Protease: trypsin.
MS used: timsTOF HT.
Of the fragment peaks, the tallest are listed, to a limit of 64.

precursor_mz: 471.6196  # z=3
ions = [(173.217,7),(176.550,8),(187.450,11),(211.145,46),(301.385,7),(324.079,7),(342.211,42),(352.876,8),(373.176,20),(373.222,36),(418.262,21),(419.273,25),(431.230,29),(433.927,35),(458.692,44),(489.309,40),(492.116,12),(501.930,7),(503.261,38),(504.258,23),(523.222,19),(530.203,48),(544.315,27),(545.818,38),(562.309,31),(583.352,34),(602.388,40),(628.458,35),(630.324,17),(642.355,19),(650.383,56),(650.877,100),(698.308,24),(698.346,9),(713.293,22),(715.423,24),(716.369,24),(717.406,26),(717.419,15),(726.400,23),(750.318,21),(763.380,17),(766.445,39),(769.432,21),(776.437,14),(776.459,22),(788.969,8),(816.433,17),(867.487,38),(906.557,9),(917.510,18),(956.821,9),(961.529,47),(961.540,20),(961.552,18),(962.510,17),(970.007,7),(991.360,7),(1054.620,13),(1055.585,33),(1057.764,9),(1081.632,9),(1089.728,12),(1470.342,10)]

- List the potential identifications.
  LPIKPFDLATAVK
Chance of being right: 0.99

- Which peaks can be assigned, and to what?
  211.145 [b2], 418.262 [y4], 433.927 [y12^3], 489.309 [y5], 602.388 [y6], 650.383 [y12^2], 717.419 [y7], 906.557 [b8-H2O], 961.540 [y9]